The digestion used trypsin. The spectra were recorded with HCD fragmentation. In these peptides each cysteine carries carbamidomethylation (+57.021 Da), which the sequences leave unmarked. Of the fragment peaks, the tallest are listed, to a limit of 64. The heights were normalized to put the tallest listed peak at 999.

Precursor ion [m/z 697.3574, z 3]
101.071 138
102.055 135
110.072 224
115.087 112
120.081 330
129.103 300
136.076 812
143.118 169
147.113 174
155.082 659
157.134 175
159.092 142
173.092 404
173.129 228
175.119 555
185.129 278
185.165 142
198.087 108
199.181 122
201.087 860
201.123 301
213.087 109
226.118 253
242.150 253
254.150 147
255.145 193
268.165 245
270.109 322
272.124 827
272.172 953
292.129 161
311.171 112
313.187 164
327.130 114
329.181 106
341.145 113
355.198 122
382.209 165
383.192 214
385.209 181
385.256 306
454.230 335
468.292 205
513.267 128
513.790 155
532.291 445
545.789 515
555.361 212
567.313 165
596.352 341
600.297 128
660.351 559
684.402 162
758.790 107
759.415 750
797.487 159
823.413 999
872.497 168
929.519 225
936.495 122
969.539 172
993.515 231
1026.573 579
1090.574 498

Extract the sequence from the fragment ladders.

Precursor: m/z 697.3574; charge: 3+; neutral mass: 2089.050 Da.

Here is the y series, read from the C-terminus and starting from water plus a proton (19.018):
y1 175.119: +156.101 = R
y2 272.172: +97.053 = P
y3 385.256: +113.084 = L/I
y4 532.291: +147.035 = M(+15.99)
y5 660.351: +128.060 = Q
y6 823.413: +163.062 = Y
y7 936.495: +113.082 = L/I
y8 993.515: +57.020 = G
y9 1090.574: +97.059 = P
MH+ exceeds the last y ion by 999.48, corresponding to a gap of unknown composition

Beginning at a proton (1.007), read the b ions from the N-terminus:
b2 201.087: +200.080 = possibly A + E
b3 272.124: +71.037 = A
b4 385.209: +113.085 = L/I
b5 513.267: +128.058 = Q
b6 600.297: +87.030 = S

Given the precursor mass, the b ion at 600.297 and the y ion at 1090.574 break bonds that are 400.19 apart: a gap of unknown composition

Putting the steps together: <200.080>ALQS<400.19>PGLYQM[Oxidation]LPR. This is not a full sequence. L = Leu or Ile.

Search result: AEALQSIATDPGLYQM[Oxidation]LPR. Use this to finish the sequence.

200.080 = AE (calculated 200.080)
400.19 = IATD (calculated 400.196)
Whole peptide: calculated 2089.051 Da, measured 2089.050.

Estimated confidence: near certain, 99%
Peaks accounted for:
imm(Q): 101.071
imm(E): 102.055
imm(Y): 136.076
internal PG: 155.082
internal AL-CO: 157.134
a2: 173.092
internal SI-CO: 173.129
y1: 175.119
internal AL: 185.129
b2: 201.087
internal SI: 201.123
internal DP: 213.087
internal LQ: 242.150
y2-NH3: 255.145
internal PGL: 268.165
internal DPG: 270.109
b3: 272.124
y2: 272.172
internal YQ: 292.129
internal LQS-H2O: 311.171
internal ALQ: 313.187
internal LQS: 329.181
internal DPGL: 383.192
b4: 385.209
y3: 385.256
y4-CH4SO: 468.292
b5: 513.267
y9-CH4SO++: 513.790
y4: 532.291
y9++: 545.789
y5-CH4SO: 596.352
b6: 600.297
y5: 660.351
y6-CH4SO: 759.415
y6: 823.413
y7-CH4SO: 872.497
y8-CH4SO: 929.519
y7: 936.495
y8: 993.515
y9-CH4SO: 1026.573
y9: 1090.574